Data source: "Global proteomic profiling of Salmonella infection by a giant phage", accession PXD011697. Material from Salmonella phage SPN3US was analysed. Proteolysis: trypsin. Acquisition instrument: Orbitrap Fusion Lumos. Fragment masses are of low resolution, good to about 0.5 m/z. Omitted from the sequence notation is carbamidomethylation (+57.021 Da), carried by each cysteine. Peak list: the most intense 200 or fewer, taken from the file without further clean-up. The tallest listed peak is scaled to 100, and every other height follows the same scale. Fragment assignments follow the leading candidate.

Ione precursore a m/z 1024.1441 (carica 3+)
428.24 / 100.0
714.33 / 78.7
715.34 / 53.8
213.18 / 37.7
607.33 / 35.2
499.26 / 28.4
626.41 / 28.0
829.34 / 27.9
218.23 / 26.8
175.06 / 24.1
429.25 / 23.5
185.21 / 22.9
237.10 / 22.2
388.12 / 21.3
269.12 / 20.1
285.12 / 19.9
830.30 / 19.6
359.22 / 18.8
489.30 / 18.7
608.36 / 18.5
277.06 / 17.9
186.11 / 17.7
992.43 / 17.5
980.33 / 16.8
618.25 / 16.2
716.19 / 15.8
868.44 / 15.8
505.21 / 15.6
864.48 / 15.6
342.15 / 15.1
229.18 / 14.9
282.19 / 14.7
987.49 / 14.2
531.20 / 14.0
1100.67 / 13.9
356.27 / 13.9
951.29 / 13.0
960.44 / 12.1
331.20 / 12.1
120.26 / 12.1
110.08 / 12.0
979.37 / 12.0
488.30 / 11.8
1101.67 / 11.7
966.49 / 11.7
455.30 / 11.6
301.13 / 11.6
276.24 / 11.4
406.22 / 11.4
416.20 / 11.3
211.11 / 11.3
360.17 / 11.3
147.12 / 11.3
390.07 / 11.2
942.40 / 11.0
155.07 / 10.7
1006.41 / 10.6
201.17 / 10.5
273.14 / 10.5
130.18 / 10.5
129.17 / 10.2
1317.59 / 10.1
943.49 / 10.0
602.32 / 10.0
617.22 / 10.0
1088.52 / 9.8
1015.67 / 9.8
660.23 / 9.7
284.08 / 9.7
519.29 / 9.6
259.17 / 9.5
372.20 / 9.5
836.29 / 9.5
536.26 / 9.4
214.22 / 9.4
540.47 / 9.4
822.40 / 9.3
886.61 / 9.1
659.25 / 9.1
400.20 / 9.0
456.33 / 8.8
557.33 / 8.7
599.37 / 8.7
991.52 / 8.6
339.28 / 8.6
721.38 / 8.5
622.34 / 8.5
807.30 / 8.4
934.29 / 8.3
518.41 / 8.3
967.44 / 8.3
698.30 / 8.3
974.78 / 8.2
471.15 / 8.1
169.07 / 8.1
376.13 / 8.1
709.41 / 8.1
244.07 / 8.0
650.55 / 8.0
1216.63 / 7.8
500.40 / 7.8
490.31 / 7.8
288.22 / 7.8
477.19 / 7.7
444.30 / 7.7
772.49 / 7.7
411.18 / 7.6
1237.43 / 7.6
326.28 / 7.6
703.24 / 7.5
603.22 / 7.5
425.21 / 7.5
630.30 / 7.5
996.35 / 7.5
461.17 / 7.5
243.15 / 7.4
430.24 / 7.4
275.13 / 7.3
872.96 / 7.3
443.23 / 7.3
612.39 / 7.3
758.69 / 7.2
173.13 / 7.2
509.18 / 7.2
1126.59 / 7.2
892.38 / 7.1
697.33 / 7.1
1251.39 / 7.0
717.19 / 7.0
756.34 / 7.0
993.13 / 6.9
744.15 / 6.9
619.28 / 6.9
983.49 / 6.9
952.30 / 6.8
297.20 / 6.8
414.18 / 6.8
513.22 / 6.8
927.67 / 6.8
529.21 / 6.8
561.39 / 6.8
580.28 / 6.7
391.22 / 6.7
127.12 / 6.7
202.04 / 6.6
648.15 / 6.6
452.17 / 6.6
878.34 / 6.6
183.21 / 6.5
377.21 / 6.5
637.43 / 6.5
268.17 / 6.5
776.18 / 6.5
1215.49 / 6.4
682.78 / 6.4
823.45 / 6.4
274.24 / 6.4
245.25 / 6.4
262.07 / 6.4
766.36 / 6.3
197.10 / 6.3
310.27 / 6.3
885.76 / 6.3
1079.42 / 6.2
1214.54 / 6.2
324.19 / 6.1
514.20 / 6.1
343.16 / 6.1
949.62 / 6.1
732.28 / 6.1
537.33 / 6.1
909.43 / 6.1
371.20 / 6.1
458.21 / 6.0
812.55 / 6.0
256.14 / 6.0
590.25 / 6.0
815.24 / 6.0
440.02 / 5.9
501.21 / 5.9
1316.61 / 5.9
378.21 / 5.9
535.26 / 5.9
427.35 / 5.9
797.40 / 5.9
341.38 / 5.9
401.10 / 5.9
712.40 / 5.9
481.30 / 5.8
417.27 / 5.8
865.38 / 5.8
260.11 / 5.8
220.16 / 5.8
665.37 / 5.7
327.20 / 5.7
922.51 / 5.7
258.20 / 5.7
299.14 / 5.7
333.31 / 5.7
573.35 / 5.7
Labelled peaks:
147.12: y1
218.23: y2
331.20: y3
428.24: y4
499.26: y5
612.39: y6
772.49: y7
886.61: y8
987.49: y9
1088.52: y10
155.07: b2
269.12: b3
416.20: b4
531.20: b5
659.25: b6
822.40: b7
951.29: b8
626.41: b11++
1317.59: y12-H2O
868.44: b16++ or y8-H2O
120.26: Imm-F
429.25: y4 isotope
500.40: y5 isotope
952.30: b8 isotope
Peptide: (+26)-GANFDKYEGQDIVSNASCTTNCLAPLAK
Assignment confidence: 0.90
Modifications: an acetaldehyde adduct on the N-terminus
Calculated mass: 3069.4172 Da
Error: -2.2 ppm
Explained intensity: 19%
Backbone bonds with an ion: 18 of 27
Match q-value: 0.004
Order not fixed by the main ion series: G1-A2, G9-D11, I12-C18